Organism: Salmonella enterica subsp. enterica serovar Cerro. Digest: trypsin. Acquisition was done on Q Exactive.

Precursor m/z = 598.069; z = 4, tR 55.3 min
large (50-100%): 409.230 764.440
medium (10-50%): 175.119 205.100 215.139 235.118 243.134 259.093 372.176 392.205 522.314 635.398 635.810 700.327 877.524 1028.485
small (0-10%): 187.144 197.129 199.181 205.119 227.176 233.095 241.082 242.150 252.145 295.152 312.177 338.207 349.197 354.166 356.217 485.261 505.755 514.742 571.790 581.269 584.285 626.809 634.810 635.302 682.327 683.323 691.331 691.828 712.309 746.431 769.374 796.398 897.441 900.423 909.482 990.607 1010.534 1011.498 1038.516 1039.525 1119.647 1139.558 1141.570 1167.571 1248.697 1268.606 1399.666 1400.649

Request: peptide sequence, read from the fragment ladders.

The precursor, m/z 598.069 with charge state 4+, has neutral mass 2388.247 Da.

Stepping through the y ions from the C-terminus, beginning from water plus a proton (19.018):
y1 175.119: +156.101 = R
y2 312.177: +137.058 = H
y3 409.230: +97.053 = P
y4 522.314: +113.084 = L/I
y5 635.398: +113.084 = L/I
y6 764.440: +129.042 = E
y7 877.524: +113.084 = L/I
y8 990.607: +113.083 = L/I
y9 1119.647: +129.040 = E
y10 1248.697: +129.050 = E
Beyond the last y ion, up to the whole peptide (MH+): 1140.56 = unidentified residues

With a proton (1.007) as the starting point, the b ladder from the N-terminus reads:
b2 233.095: +232.088 = perhaps M + T (order unknown)
b? 900.423: +667.328 = unidentified residues
b? 1028.485: +128.062 = Q
b? 1141.570: +113.085 = L/I
b? 1399.666: +258.096 = maybe E + E

So far the sequence reads [232.088 Da][667.328 Da]QLEELLELLPHR, with masses in place of the unread parts. Read L as L or I.

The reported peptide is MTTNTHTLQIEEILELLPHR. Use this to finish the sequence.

MT accounts for the 232.088 gap (calc. 232.088).
TNTHTL accounts for the 667.328 gap (calc. 667.329).
The whole peptide comes to 2388.247 Da, against 2388.247 measured.

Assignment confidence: very high, 99%
Ion assignments:
y1	175.119
y2	312.177
y3	409.230
y3^2	205.119
y4	522.314
y5	635.398
y6	764.440
y7	877.524
y8	990.607
y9	1119.647
y10	1248.697
b2	233.095
b8	900.423
b9	1028.485
b9^2	514.742
b10	1141.570
b11^2	635.810
b12	1399.666
b12^2	700.327
y2-17	295.152
y3-17	392.205
y6-18	746.431
b11-18^2	626.809
b12-18^2	691.331
a2	205.100
int TL-28	187.144
int TL-18	197.129
int IL-28	199.181
int TL	215.139
int IL	227.176
int PH	235.118
int EE-18	241.082
int LQ	242.150
int IE	243.134
int EE	259.093
int EIL-18	338.207
int IEE-18	354.166
int EIL	356.217
int IEE	372.176
int IEEI	485.261
b12-18^2 iso1	691.828